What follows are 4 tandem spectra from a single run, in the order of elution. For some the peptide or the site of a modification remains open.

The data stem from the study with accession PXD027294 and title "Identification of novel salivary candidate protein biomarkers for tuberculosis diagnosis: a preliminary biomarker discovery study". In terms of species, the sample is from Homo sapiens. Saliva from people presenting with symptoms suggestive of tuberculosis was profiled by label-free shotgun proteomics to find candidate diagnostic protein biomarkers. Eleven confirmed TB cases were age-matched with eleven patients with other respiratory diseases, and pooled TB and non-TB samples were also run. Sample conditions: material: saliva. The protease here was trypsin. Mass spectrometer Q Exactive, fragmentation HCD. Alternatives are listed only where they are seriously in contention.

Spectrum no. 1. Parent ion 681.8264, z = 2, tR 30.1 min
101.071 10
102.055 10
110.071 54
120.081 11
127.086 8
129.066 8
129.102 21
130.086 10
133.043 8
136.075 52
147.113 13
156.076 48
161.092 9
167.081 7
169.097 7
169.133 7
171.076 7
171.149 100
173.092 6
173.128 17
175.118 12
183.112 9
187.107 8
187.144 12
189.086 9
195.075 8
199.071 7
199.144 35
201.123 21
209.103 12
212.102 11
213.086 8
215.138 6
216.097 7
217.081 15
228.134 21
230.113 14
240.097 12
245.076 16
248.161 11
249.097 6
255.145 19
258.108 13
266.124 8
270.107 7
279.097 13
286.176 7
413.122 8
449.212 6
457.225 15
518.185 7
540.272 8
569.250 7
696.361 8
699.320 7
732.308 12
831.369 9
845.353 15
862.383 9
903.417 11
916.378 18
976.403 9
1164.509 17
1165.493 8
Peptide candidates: {"VVSTNYNQHAMV": "moderate, 75%"}
Observed mass: 1361.638 Da
Interpreted peaks: y4 at 457.225, y6 at 699.320, y7 at 862.383, y10 at 1164.509, b2 at 199.144, b3 at 286.176, y7-NH3 at 845.353, a2 at 171.149, imm. Q at 101.071, imm. H at 110.071, imm. Y at 136.075

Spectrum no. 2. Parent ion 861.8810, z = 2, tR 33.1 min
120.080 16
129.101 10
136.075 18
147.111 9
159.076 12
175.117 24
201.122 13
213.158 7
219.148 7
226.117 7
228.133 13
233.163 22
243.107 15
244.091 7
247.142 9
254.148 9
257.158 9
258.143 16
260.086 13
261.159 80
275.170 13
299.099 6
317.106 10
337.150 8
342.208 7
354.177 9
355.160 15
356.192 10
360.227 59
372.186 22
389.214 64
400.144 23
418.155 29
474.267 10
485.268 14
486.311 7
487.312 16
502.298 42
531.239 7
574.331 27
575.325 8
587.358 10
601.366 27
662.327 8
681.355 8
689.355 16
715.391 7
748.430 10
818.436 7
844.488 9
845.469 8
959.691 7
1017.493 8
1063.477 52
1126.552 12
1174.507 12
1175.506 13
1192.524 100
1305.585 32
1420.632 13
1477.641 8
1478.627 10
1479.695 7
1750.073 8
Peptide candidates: {"TGSGDIEN(-17.03)YNDATQVR": "very weak, 35%", "TGSGDIENYN(-17.03)DATQVR": "very weak, 35%"}
The peaks do not settle the modification site.
Observed mass: 1721.747 Da
Interpreted peaks, assuming the first: y1 at 175.117, y5 at 574.331, y6 at 689.355, y9 at 1063.477, y10 at 1192.524, y11 at 1305.585, y12 at 1420.632, y13 at 1477.641, b2 at 159.076, b5 at 418.155, b6 at 531.239, y2-NH3 at 257.158, y10-H2O at 1174.507, y10-NH3 at 1175.506, b5-H2O at 400.144, internal SGD at 260.086, internal GSGD at 317.106, imm. Y at 136.075

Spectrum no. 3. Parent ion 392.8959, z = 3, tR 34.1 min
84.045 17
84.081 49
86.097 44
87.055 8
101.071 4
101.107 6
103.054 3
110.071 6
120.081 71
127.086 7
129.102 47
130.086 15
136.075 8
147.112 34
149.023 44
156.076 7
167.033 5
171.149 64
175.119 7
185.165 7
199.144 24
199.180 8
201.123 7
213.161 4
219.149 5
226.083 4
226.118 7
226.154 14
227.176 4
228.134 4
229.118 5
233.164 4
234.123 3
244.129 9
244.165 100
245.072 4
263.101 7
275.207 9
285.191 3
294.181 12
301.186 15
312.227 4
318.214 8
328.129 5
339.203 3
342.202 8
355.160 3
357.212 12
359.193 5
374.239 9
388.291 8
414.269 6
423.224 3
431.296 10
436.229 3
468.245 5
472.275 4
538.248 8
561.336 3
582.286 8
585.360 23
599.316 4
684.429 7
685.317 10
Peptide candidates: {"KDLQNFLK(+43.01)K": "strong, 90%"}
Mods: carbamylation on K8
Theoretical neutral mass: 1175.6663 Da
Cleavages seen: 6 of 8
From protein: Protein S100-A9 (S100A9, P06702)
Observed mass: 1175.666 Da
Residues the ladder does not order: K1-D2, Q4-N5
Interpreted peaks: y1 at 147.112, y2 at 318.214, y3 at 431.296, b2 at 244.129, b3 at 357.212, b5 at 599.316, y1-H2O at 129.102, y1-NH3 at 130.086, y2-NH3 at 301.186, y3-NH3 at 414.269, y4-NH3 at 561.336, b2-H2O at 226.118, b3-H2O at 339.203, b4-NH3 at 468.245, b5-NH3 at 582.286, a1 at 101.107, imm. Q-NH3 at 84.045, imm. K-NH3 at 84.081, imm. L/I at 86.097, imm. N at 87.055, imm. Q at 101.071, imm. F at 120.081

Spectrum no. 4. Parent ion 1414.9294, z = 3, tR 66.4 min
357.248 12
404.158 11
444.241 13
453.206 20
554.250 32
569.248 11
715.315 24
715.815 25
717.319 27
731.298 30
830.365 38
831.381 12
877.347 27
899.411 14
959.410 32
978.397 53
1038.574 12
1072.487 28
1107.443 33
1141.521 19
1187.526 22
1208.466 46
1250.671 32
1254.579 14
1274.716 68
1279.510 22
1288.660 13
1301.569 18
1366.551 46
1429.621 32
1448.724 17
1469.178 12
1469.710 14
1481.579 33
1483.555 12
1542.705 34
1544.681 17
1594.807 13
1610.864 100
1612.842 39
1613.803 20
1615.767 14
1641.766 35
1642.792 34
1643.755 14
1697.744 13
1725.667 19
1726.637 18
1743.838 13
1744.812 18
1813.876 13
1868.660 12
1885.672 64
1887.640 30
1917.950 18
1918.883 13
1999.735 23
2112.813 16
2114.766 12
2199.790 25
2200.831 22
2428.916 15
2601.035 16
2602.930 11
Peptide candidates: {"KC(+57.02)DPTEVELDNQIVTATQSN(+0.98)IC(+57.02)DEDSATETC(+57.02)YTYDR": "weak, 45%", "KC(+57.02)DPTEVELDNQIVTATQSNIC(+57.02)DEDSATETC(+57.02)YTYDR via the M+1 peak": "weak, 40%", "KC(+57.02)DPTEVELDNQIVTATQ(+0.98)SNIC(+57.02)DEDSATETC(+57.02)YTYDR": "very weak, 10%"}
From protein: Immunoglobulin J chain (JCHAIN, P01591)
Observed mass: 4241.766 Da
Interpreted peaks, assuming the first: y3 at 453.206, y4 at 554.250, y5 at 717.319, y6 at 877.347, y7 at 978.397, y8 at 1107.443, y9 at 1208.466, y10 at 1279.510, y11 at 1366.551, y12 at 1481.579, y14 at 1725.667, y15 at 1885.672, y18 at 2200.831, b3 at 404.158, b6 at 731.298, b7 at 830.365, b8 at 959.410, b9 at 1072.487, b10 at 1187.526, b11 at 1301.569, b12 at 1429.621, b12++ at 715.315, b13 at 1542.705, b14 at 1641.766, b16 at 1813.876, y15-NH3 at 1868.660, b12++ iso1 at 715.815